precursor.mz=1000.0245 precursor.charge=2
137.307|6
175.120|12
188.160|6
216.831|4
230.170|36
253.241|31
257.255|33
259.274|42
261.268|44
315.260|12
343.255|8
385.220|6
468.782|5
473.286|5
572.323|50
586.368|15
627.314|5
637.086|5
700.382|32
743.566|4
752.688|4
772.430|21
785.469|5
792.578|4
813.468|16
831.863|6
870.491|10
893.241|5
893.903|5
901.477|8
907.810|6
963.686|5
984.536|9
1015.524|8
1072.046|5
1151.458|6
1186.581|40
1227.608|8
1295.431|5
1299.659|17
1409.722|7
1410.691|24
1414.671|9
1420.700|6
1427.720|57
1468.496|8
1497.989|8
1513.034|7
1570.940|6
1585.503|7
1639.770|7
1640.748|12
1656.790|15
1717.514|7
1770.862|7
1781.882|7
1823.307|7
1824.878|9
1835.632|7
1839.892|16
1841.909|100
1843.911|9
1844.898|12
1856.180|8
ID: [TMT6plex]-LNDQLGNNEGELANLR - 99%
Modified residues: a TMT 6/10/11-plex tag on the N-terminus
Calculated monoisotopic mass: 1998.0333 Da
Precursor error: +0.6 ppm
Precursor neutral mass: 1998.034 Da
Explained peaks: {"175.120": "y1", "473.286": "y4", "586.368": "y5", "772.430": "y7", "901.477": "y8", "1015.524": "y9", "1186.581": "y11", "1299.659": "y12", "1427.720": "y13", "1656.790": "y15", "343.255": "b1", "572.323": "b3", "700.382": "b4", "813.468": "b5", "870.491": "b6", "984.536": "b7", "1227.608": "b9", "385.220": "y3-NH3", "1409.722": "y13-H2O", "1410.691": "y13-NH3", "1639.770": "y15-NH3", "315.260": "a1", "785.469": "a5", "230.170": "intact tag"}

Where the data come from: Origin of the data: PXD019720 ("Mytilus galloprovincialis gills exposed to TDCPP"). The sample was taken from Mytilus galloprovincialis. Sample details: run type: fraction series; material: gills; mixed conditions: control, solvent control (acetone) and TDCPP 10 µg/L at 7 and 28 days; extract: high pH reversed-phase peptide fraction; fraction: fraction 3. The proteins were cleaved with trypsin. Measurements were performed with LTQ Orbitrap Elite as the instrument.